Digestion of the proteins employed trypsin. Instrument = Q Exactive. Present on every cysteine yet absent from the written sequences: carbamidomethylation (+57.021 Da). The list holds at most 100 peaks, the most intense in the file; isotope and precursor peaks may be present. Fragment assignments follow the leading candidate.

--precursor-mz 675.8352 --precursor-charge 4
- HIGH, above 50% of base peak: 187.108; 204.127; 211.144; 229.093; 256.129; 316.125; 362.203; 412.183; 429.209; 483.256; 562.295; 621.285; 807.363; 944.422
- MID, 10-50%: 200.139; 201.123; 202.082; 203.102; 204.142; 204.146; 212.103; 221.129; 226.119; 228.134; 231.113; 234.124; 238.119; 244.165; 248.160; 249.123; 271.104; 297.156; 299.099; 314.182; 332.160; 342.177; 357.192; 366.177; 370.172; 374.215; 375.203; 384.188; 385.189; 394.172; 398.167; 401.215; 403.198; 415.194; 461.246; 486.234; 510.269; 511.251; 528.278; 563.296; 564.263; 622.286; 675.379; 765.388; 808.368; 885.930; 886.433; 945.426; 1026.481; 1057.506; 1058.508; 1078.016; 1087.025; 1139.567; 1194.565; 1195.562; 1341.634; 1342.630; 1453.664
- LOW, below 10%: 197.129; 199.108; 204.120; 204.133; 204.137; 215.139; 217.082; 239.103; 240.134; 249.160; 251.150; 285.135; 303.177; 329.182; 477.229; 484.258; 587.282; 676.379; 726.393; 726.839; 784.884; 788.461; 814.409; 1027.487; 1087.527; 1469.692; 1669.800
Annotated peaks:
y2 +TK	248.160
y3 +N	362.203
y4 +D	477.229
y5 +S	564.263
y6 +G	621.285
y7 +W	807.363
y8 +H	944.422
y9 +L	1057.506
y10 +H	1194.565
y11 +F	1341.634
y12 +Q	1469.692
y13 2+ +V	784.884
y14 +T	1669.800
y15 2+ +T	885.930
y19 2+	1087.025
b2 +VS	187.108
b5 +GGN	415.194
b6 +L	528.278
y12-NH3 2+	726.839
y19-H2O 2+	1078.016
b3-H2O	226.119
b5-NH3	398.167
b6-H2O	510.269
b6-NH3	511.251
b9-H2O	765.388
internal SGG	202.082
internal GGN	229.093
internal PGT-H2O	238.119
internal PGT	256.129
internal SGGN	316.125
internal TVQ	329.182
internal GGNL	342.177
internal VQF	375.203
internal PGTF	403.198
y6 13C	622.286
y7 13C	808.368
y15 2+ 13C	886.433
y8 13C	945.426
y9 13C	1058.508
y19 2+ 13C	1087.527
y10 13C	1195.562
y11 13C	1342.630
Proposed sequence: VSGGNLPGTFTTVQFHLHWGSDNTK
Confidence: 99%
Calculated mass: 2699.3092 Da; Intensity explained: 50%; Bonds covered: 17 of 24; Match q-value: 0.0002; Observed mass: 2699.312 Da